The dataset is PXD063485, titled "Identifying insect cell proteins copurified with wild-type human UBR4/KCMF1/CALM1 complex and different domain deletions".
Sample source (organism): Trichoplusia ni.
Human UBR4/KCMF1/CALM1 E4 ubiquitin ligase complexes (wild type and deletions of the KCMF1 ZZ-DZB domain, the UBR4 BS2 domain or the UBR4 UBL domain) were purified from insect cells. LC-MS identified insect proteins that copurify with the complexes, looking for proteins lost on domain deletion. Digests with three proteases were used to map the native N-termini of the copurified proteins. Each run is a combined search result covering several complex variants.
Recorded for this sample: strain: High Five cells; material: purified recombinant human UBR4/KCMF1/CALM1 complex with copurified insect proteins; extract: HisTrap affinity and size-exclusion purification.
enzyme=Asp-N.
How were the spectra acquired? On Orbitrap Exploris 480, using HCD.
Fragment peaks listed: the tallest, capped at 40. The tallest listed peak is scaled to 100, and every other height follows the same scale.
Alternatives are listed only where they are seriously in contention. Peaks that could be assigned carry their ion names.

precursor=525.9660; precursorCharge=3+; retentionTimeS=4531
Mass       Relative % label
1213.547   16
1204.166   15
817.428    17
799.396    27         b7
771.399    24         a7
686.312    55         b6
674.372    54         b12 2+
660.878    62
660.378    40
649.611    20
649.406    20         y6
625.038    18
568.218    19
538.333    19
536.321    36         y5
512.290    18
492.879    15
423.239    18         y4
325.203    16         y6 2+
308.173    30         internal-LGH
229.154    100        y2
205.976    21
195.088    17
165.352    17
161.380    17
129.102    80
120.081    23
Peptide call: DEVRGEIKLLGHPI
Confidence: fairly confident
PTMs: none
Elemental formula: C70H118N20O21
Mass error: -1.2 ppm
Bonds covered: 6 of 13
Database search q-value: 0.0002
Precursor neutral mass: 1574.876 Da